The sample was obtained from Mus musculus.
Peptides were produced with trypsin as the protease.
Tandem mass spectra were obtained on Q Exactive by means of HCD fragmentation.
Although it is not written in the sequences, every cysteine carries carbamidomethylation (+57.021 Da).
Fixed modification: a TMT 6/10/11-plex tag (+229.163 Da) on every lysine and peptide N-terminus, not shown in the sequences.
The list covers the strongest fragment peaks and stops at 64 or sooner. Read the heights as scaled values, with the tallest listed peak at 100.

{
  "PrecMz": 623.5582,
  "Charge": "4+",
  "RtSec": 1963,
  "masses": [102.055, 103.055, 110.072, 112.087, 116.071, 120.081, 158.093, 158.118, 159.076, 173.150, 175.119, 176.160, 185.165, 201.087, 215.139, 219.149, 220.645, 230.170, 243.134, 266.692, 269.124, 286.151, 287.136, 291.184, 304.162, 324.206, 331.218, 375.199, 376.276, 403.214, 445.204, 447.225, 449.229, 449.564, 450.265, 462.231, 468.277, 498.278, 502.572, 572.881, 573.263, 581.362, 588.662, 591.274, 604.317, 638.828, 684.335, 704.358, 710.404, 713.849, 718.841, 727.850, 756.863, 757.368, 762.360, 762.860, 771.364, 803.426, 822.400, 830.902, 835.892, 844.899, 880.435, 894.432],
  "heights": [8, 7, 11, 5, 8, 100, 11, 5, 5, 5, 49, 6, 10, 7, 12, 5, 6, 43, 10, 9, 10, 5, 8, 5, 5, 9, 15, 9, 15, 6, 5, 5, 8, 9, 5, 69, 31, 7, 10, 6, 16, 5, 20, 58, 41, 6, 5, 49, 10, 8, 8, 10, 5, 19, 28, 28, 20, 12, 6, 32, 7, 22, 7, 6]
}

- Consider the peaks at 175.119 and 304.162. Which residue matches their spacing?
  With a residue mass of 129.043, glutamate (E) matches the gap of 129.043.

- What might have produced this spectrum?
  THIEQ(+0.98)RPDCSSFVIESAER
How sure: high

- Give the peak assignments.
  102.06: Imm-E; 110.07: Imm-H; 112.09: Imm-R-NH3; 120.08: Imm-F; 158.09: y1-NH3; 159.08: internal-SA; 175.12: y1; 201.09: internal-AE; 215.14: internal-IE-CO; 230.17: intact tag; 243.13: internal-IE; 286.15: y2-H2O; 287.14: y2-NH3; 291.18: b3(2+); 304.16: y2; 331.22: b1; 375.20: y3; 403.21: b8(3+); 445.20: y4-NH3; 450.27: b2-H2O; 462.23: y4; 468.28: b2; 498.28: b6(2+); 573.26: y5-H2O; 581.36: b3; 591.27: y5; 604.32: b8(2+); 684.34: b9(2+); 704.36: y6; 710.40: b4; 718.84: b10-H2O(2+); 727.85: b10(2+); 762.36: b11-H2O(2+); 762.86: b11-H2O(2+)+i; 771.36: b11(2+); 803.43: y7; 835.89: b12-H2O(2+); 844.90: b12(2+); 894.43: b13(2+)

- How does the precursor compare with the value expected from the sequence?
  Expected m/z 623.5576; deviation +1.0 ppm.